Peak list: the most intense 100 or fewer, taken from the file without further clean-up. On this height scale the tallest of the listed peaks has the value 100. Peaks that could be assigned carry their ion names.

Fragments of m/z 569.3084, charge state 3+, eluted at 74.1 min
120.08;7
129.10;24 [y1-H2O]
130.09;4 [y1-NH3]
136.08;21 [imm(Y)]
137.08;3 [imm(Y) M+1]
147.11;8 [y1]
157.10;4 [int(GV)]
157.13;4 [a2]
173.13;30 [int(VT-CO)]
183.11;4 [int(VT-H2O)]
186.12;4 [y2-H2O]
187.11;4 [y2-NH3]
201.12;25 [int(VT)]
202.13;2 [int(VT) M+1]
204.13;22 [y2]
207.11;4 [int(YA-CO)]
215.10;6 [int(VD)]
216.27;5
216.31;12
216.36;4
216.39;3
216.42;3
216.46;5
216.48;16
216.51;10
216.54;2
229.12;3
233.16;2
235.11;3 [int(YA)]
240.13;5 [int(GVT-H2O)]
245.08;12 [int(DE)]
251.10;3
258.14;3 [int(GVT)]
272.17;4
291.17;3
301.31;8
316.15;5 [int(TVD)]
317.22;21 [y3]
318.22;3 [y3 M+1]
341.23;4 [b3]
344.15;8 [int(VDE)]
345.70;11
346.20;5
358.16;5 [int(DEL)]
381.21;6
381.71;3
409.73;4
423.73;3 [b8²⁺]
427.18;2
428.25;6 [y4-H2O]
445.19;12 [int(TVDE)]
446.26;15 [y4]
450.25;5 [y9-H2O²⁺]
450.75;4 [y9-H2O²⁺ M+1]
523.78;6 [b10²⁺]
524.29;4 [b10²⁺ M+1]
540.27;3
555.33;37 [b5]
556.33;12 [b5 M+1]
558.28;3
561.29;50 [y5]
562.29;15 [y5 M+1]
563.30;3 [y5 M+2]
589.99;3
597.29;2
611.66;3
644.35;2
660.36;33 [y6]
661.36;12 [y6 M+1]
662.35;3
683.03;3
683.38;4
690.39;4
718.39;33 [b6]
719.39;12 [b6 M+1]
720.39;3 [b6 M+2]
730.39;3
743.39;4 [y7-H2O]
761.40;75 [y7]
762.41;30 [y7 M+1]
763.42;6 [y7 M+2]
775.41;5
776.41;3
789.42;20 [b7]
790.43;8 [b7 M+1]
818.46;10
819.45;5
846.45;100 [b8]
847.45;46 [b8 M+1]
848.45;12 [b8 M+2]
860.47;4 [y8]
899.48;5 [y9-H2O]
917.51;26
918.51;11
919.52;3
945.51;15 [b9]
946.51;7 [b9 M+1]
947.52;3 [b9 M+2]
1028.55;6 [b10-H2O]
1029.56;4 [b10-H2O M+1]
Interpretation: ALRVDYAGVTVDELGK, 99%
Chemical formula: C75H124N20O25; Explained intensity: 80%; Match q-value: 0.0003; Precursor neutral mass: 1704.903 Da; Cleavage: one end was not made by the enzyme; Residues the ladder does not order: A1-R3, V4-D5

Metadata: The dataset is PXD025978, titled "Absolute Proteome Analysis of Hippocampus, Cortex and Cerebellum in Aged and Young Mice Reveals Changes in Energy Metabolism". Sample origin: Mus musculus. The sample: strain: C57BL/10J; extract: SDS lysate, MED FASP LysC and trypsin digest. The protease used was trypsin. The fragmentation method was HCD, and the measurements were made on Q Exactive HF.